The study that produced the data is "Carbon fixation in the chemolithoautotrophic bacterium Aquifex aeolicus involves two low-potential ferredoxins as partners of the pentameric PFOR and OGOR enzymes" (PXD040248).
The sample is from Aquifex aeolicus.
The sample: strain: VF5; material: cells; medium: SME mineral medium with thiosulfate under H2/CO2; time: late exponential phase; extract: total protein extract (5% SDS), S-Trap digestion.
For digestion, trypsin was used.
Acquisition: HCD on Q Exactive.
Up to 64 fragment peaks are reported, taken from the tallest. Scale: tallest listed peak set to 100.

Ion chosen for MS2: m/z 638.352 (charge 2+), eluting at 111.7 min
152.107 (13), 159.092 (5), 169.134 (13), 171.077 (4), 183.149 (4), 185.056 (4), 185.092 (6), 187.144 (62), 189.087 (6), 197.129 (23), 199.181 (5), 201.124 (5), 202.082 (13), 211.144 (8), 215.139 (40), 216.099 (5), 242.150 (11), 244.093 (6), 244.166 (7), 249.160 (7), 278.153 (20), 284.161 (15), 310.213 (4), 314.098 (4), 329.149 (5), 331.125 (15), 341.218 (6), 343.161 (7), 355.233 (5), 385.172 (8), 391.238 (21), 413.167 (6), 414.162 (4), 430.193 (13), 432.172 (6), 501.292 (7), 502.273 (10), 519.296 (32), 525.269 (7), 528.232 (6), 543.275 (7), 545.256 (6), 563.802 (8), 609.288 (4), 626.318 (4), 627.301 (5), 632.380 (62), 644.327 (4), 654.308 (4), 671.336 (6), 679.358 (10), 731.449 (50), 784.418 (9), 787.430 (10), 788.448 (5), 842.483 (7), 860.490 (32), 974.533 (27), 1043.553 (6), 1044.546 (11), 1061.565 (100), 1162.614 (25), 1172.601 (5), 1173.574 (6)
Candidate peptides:
1. LTSNEVIQLMK (very high, 99%)
Elemental formula: C55H98N14O18S
Share of listed intensity explained: 77%
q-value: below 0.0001
Residues the ladder does not order: M10-K11
Peak labels: 171.08 (TS-H2O internal), 187.14 (a(2)), 189.09 (TS internal), 197.13 (b(2)-H2O), 202.08 (SN internal), 215.14 (b(2)), 216.10 (NE-CO internal), 242.15 (IQ internal), 244.09 (NE internal), 278.15 (y(2)), 284.16 (b(3)-H2O), 331.13 (SNE internal), 341.22 (VIQ internal), 343.16 (NEV internal), 355.23 (IQL internal), 391.24 (y(3)), 430.19 (SNEV internal), 432.17 (TSNE internal), 502.27 (y(4)-NH3), 519.30 (y(4)), 528.23 (b(5)-NH3), 545.26 (b(5)), 626.32 (b(6)-H2O), 627.30 (b(6)-NH3), 632.38 (y(5)), 644.33 (b(6)), 731.45 (y(6)), 842.48 (y(7)-H2O), 860.49 (y(7)), 974.53 (y(8)), 1043.55 (y(9)-H2O), 1044.55 (y(9)-NH3), 1061.57 (y(9)), 1162.61 (y(10))